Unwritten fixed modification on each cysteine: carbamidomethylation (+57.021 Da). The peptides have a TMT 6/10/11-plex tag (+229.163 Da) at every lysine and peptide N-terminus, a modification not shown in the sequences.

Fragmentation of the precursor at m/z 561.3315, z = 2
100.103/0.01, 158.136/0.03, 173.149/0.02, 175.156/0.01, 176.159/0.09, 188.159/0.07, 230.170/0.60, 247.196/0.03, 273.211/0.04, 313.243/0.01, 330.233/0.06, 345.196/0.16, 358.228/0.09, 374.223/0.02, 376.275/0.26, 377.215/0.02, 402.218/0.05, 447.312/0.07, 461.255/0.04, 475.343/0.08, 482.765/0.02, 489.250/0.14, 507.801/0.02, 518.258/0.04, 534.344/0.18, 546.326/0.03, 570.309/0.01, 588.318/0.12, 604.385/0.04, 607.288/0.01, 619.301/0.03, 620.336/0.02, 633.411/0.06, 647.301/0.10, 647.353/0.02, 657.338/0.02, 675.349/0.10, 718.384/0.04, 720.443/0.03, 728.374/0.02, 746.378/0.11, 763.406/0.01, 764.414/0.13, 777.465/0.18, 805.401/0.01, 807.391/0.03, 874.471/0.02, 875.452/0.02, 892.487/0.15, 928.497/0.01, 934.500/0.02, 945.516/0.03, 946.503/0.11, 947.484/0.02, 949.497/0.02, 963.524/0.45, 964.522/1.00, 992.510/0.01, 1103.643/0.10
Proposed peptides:
1) DGSVSAK	confident
Modified residues: only the fixed ones
Error: -0.8 ppm
Share of listed intensity explained: 40%
Backbone bonds with an ion: 6 of 6
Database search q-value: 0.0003
Source protein: Profilin (NEMVEDRAFT_v1g171063, A7SIX3)
Location: 52-58
Measured neutral mass: 1120.648 Da
Peak identities: 230.170: cleaved tag, 345.196: b1, 374.223: a2, 376.275: y1, 402.218: b2, 447.312: y2, 461.255: a3, 489.250: b3, 534.344: y3, 570.309: b4-H2O, 588.318: b4, 633.411: y4, 647.353: a5, 657.338: b5-H2O, 675.349: b5, 720.443: y5, 728.374: b6-H2O, 777.465: y6

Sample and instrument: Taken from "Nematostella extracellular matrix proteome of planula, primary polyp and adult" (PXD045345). The sample was prepared from Nematostella vectensis. Sample details: material: decellularized mesoglea (extracellular matrix). The proteins underwent trypsin digestion. Instrument: Q Exactive.